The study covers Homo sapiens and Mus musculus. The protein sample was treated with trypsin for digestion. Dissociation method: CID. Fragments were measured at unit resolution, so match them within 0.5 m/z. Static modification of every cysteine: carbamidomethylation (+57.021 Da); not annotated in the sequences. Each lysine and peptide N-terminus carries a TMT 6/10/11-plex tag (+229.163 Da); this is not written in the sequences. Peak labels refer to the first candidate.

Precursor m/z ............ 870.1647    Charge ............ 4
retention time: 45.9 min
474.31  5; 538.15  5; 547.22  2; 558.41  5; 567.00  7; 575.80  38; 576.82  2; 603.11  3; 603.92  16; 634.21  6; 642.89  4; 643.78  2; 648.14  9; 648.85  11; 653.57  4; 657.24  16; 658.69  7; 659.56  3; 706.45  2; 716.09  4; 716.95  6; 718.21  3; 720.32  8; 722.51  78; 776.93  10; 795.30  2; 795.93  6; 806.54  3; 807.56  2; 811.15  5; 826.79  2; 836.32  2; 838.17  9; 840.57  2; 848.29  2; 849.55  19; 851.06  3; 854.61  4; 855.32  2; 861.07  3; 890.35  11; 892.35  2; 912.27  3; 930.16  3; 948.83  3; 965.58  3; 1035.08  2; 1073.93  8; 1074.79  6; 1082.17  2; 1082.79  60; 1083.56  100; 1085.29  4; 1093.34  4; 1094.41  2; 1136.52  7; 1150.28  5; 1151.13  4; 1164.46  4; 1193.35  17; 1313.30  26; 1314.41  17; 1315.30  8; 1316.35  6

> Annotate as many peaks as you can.
849.55 is y5; 603.92 is y6²⁺ +K; 890.35 is y12²⁺; 1082.79 is y15²⁺ +PCE; 722.51 is y15³⁺; 1164.46 is y16²⁺ +Y; 1193.35 is y17²⁺ +G; 720.32 is b4; 1093.34 is b8; 1150.28 is b9 +G; 575.80 is b9²⁺; 1313.30 is b10 +Y; 657.24 is b10²⁺; 1136.52 is b19²⁺; 776.93 is b12-H2O²⁺ or y16³⁺; 1094.41 is b8 iso1; 1151.13 is b9 iso1; 1314.41 is b10 iso1

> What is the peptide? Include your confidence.
MCQASGTQGYPCEGTGEEVKPCSEK - very high, 99%

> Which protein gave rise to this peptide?
Adhesion G protein-coupled receptor B2 (Adgrb2, Q8CGM1, Mus musculus), residues 492 to 516.

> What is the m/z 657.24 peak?
m/z: 657.24 | Ion: b10²⁺ | Description: the first 10 residues (MCQASGTQGY), charge 2+